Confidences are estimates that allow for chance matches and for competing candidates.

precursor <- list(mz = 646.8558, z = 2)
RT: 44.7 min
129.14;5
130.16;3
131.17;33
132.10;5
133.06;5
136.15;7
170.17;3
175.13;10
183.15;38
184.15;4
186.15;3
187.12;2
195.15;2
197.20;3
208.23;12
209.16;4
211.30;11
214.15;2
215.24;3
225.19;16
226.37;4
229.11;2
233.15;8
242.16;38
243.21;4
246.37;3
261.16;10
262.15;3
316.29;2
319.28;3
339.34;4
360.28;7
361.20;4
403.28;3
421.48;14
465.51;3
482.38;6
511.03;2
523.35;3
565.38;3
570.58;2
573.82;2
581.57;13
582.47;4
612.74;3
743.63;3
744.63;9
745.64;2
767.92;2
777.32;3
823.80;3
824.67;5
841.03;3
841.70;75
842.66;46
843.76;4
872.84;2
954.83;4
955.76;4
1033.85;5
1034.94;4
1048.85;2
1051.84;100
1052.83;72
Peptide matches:
* LQPIPYVYGSR - secure, 99%
Calculated monoisotopic mass: 1291.6925 Da
Error: +3.5 ppm
Intensity explained: 65%
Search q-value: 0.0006
From protein: Glucose-6-phosphate 1-dehydrogenase (G6PD, A0A0B8RVW4)
Protein positions: 477-487
Protein's organism: Sus scrofa
Observed mass: 1291.697 Da
Stretches of unproven order: L1-Q2, G9-S10
Peak identities: 175.13 (y1) | 225.19 (b2-NH3) | 242.16 (b2) | 319.28 (y3) | 339.34 (b3) | 421.48 (y7++) | 465.51 (y4-NH3) | 482.38 (y4) | 581.57 (y5) | 582.47 (y5 M+1) | 744.63 (y6) | 745.64 (y6 M+1) | 824.67 (y7-NH3) | 841.70 (y7) | 842.66 (y7 M+1) | 954.83 (y8) | 1033.85 (y9-H2O) | 1034.94 (y9-H2O M+1) | 1051.84 (y9) | 1052.83 (y9 M+1)

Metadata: The analysed material came from Sus scrofa domesticus. Cleaved with trypsin. Instrument and fragmentation method: Orbitrap Fusion, HCD. The fragment scans are low resolution (about ±0.5 m/z).